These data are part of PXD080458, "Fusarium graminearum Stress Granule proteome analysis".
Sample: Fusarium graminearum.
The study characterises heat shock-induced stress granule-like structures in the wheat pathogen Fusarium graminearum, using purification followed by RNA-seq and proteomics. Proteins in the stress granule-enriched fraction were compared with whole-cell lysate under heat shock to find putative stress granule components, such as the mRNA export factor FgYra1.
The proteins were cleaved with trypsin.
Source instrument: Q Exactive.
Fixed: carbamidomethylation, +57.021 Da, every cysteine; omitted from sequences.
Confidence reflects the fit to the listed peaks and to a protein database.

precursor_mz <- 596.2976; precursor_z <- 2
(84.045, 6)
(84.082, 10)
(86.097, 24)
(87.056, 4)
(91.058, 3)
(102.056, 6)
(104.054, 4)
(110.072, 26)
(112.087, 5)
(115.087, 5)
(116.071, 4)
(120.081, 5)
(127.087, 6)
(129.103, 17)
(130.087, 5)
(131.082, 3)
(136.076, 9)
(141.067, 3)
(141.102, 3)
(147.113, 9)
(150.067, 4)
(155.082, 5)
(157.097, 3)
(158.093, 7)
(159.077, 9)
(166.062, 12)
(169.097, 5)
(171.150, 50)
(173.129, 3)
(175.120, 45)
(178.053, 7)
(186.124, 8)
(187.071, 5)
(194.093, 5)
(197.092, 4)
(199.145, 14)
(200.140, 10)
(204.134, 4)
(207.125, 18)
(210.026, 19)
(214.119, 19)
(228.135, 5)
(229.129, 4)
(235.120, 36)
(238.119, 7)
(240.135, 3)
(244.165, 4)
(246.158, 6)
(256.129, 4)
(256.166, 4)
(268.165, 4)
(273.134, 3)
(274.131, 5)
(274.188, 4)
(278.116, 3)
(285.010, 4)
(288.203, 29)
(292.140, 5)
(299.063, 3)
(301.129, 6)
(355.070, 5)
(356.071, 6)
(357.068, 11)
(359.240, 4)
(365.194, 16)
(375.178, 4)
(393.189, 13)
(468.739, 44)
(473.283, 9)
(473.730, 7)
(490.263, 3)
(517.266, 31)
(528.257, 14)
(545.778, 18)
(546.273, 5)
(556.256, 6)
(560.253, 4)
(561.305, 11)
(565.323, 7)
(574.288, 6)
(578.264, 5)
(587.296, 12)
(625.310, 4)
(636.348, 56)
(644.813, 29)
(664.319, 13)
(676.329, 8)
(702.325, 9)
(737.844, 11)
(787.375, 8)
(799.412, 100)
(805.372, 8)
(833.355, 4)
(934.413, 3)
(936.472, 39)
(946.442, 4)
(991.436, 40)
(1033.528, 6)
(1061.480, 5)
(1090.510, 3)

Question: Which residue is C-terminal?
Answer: Arginine, symbol R.

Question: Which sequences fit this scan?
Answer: TGPHYYNIAR
How sure: 99%

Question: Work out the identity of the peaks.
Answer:
86.097 L/I immonium
87.056 N immonium
110.072 H immonium
112.087 R-NH3 immonium
127.087 internal GP-CO
131.082 a_2
136.076 Y immonium
141.067 b_2-H2O
155.082 internal GP
158.093 y_1-NH3
159.077 b_2
175.120 y_1
207.125 internal PH-CO
228.135 a_3
229.129 y_2-NH3
235.120 internal PH
238.119 b_3-H2O
246.158 y_2
256.129 b_3
273.134 internal HY-CO
278.116 internal YN
292.140 internal GPH
301.129 internal HY
359.240 y_3
365.194 a_4
375.178 b_4-H2O
393.189 b_4
468.739 y_7++
473.283 y_4
473.730 b_8++
517.266 y_8++
528.257 a_5
545.778 y_9++
556.256 b_5
587.296 prec-H2O++
636.348 y_5
799.412 y_6
833.355 b_7
936.472 y_7
946.442 b_8
1033.528 y_8